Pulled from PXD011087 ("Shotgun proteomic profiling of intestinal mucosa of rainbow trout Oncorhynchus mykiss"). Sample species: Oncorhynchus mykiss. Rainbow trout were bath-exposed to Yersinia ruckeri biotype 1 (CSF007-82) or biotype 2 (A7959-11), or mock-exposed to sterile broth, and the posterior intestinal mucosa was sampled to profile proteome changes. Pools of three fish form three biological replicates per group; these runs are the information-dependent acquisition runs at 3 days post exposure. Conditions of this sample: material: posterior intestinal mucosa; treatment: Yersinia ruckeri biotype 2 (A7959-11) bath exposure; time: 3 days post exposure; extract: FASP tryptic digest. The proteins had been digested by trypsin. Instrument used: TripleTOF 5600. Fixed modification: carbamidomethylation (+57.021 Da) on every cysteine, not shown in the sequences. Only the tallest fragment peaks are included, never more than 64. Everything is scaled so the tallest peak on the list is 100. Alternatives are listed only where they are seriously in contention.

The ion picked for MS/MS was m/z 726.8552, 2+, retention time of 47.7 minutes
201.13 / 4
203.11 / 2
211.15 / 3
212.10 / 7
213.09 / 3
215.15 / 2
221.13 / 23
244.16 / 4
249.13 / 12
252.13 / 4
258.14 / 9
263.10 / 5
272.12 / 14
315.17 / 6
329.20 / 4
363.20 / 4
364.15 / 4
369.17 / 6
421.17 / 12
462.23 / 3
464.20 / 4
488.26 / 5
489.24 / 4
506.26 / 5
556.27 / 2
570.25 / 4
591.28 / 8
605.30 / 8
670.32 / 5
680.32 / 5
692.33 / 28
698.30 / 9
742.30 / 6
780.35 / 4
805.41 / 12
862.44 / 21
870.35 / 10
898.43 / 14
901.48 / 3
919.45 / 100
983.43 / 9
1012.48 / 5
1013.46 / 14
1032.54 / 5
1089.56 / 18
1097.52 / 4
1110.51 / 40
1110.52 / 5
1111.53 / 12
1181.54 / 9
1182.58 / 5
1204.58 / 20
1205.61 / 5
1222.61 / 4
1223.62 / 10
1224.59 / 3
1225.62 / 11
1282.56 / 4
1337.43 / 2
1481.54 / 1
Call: TFDGIGGLSGGGATSR [confident]
PTMs: none | Elemental formula: C60H97N19O23 | Calculated mass: 1451.7005 Da | Error: -3.2 ppm | Bonds covered: 9 of 15 | Protein match: Galactocerebrosidase (galcb, A0A8C7TBE1) | Position in protein: 32-47 | Taxon: Oncorhynchus mykiss | Residues whose order the peaks leave open: T1-F2, G10-A13, T14-R16
Interpreted peaks: 221.13: a2 | 249.13: b2 | 258.14: internal GLS | 263.10: internal FD | 315.17: internal GGLS | 363.20: y3 | 364.15: b3 | 421.17: b4 | 591.28: b6 | 605.30: y7 | 692.33: y8 | 805.41: y9 | 862.44: y10 | 919.45: y11 | 1032.54: y12 | 1089.56: y13 | 1204.58: y14